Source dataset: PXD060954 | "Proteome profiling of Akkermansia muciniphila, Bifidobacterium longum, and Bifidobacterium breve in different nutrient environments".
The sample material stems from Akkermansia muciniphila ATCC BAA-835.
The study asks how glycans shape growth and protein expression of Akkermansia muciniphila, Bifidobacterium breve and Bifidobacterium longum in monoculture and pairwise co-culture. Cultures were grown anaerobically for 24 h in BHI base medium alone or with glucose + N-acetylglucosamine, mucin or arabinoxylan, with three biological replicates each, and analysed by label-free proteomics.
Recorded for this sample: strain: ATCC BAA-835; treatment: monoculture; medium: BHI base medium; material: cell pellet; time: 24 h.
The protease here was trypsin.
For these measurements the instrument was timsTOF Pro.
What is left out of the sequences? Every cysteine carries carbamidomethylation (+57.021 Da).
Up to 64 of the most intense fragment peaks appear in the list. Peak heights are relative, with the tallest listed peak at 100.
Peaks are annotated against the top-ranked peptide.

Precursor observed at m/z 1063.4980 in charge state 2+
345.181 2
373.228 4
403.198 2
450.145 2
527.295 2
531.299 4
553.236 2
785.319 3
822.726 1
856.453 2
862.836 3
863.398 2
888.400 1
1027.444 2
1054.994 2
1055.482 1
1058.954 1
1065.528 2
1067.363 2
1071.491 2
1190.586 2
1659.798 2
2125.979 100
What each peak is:
403.198: b4
531.299: b5
785.319: y6
856.453: b8
1054.994: parent-17^2+
2125.979: parent
First choice: TGMLKPIDQELDDYTCAR (60%); another sequence or form (40%)